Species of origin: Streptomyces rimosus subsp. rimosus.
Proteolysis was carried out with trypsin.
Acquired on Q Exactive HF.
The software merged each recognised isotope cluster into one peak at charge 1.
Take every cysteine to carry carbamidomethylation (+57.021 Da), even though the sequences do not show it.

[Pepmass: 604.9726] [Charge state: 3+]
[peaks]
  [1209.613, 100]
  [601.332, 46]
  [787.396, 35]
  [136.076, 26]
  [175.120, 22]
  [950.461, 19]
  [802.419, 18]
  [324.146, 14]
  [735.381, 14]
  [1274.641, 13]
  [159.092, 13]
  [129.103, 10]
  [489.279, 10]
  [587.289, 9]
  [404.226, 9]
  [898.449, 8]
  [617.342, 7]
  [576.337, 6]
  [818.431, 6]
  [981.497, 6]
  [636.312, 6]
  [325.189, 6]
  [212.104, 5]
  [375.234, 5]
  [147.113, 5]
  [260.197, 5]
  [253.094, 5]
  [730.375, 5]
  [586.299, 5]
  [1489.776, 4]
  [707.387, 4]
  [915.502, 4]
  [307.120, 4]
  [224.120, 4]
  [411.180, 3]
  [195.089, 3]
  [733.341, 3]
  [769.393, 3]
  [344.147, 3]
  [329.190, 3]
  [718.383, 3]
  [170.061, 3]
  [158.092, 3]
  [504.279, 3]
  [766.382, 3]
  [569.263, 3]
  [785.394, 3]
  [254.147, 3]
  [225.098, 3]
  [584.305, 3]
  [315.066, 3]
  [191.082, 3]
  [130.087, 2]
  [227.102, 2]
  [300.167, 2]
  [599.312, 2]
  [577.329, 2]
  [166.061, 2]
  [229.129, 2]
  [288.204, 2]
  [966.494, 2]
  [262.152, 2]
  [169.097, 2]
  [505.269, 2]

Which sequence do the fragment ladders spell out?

The uncharged mass of the precursor at m/z 604.9726 (3+) is 1811.896 Da.

With water plus a proton (19.018) as the starting point, the y ladder from the C-terminus reads:
y1 175.120: +156.102 = R
y2 262.152: +87.032 = S
y3 375.234: +113.082 = L/I
y4 504.279: +129.045 = E
y5 601.332: +97.053 = P
y6 730.375: +129.043 = E
y7 787.396: +57.021 = G
y8 950.461: +163.065 = Y
y? 1274.641: +324.180 = a gap that this step does not resolve
y? 1489.776: +215.135 = a gap that could be K + S
MH+ minus the last y ion: 323.13 = a gap that could be H + W

From a start of one proton (1.007), the b ions read from the N-terminal end:
b2 324.146: +323.139 = a gap that could be H + W
b3 411.180: +87.034 = S

Given the precursor mass, the b ion at 411.180 and the y ion at 1274.641 break bonds that are 128.09 apart: K

From these steps alone: (323.139 Da)SK(324.180 Da)YGEPELSR. L stands for leucine or isoleucine, which have the same mass.

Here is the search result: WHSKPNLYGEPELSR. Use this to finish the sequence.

323.139: WH, 323.138 by calculation
324.180: PNL, 324.180 by calculation
Peptide mass: 1811.895 Da (calculated).

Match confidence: 0.99
Peak annotations:
601.332  y5
787.396  y7
136.076  immonium Y
175.120  y1
950.461  y8
324.146  b2
1274.641  y11
159.092  immonium W
325.189  int PNL
212.104  int PN
375.234  y3
730.375  y6
1489.776  y13
411.180  b3
733.341  b6-NH3
769.393  y7-H2O
158.092  y1-NH3
504.279  y4
225.098  int HS
584.305  y5-NH3
227.102  int EP
262.152  y2